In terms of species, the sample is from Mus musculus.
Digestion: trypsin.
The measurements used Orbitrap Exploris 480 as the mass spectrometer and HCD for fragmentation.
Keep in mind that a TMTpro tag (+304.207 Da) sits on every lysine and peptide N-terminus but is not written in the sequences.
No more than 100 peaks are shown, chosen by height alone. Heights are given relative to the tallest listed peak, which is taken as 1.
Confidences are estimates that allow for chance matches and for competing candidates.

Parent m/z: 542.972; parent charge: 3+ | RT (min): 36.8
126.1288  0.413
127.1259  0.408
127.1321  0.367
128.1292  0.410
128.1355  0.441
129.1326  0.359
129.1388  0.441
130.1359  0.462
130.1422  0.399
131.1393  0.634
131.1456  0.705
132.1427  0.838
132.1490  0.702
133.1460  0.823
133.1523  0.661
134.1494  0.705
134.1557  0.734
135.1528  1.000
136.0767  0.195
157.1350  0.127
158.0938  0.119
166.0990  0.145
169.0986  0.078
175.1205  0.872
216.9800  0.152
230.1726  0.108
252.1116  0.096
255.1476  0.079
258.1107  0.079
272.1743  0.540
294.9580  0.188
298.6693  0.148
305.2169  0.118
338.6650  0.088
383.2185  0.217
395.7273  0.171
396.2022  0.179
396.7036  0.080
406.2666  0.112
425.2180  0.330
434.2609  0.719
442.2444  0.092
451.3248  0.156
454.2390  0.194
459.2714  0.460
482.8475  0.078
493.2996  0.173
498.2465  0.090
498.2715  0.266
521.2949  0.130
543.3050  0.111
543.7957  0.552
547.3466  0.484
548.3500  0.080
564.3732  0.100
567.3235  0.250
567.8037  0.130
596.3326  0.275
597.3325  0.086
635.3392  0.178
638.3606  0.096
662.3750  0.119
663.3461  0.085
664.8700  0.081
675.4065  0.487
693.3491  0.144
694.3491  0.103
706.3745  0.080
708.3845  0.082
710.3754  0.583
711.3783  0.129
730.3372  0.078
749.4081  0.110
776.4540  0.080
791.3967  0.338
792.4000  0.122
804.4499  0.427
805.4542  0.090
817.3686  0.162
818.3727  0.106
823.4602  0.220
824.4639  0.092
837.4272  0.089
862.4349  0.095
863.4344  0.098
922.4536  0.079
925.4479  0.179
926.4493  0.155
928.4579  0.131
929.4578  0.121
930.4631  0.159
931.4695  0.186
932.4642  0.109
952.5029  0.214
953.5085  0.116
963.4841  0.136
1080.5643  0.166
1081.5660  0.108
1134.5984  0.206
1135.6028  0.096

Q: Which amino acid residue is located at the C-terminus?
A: That is arginine (R).

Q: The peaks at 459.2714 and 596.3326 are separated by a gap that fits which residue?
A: The gap equals 137.0612 and corresponds to histidine (H), which has a residue mass of 137.0589.

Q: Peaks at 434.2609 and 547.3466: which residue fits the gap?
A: The residue matching the gap of 113.0857 is leucine or isoleucine (L/I), residue mass 113.0841.

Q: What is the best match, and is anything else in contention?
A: EIQEINHNVAR
Certainty: very high

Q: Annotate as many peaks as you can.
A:
tag reporter 126.1288
tag reporter 127.1259
tag reporter 127.1321
tag reporter 128.1292
tag reporter 128.1355
tag reporter 129.1326
tag reporter 129.1388
tag reporter 130.1359
tag reporter 130.1422
tag reporter 131.1393
tag reporter 131.1456
tag reporter 132.1427
tag reporter 132.1490
tag reporter 133.1460
tag reporter 133.1523
tag reporter 134.1494
tag reporter 134.1557
tag reporter 135.1528
y1-NH3 158.0938
y1 175.1205
int NH 252.1116
int QE 258.1107
y5++ 298.6693
tag ion 305.2169
a1 406.2666
b1 434.2609
y4-NH3 442.2444
y4 459.2714
b2 547.3466
b2 13C 548.3500
y5 596.3326
y5 13C 597.3325
b3 675.4065
y6-NH3 693.3491
y6-NH3 13C 694.3491
y6 710.3754
y6 13C 711.3783
a4 776.4540
b4 804.4499
b4 13C 805.4542
y7 823.4602
y7 13C 824.4639
y8 952.5029
y8 13C 953.5085
y9 1080.5643
y9 13C 1081.5660

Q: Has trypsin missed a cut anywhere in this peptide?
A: No missed sites.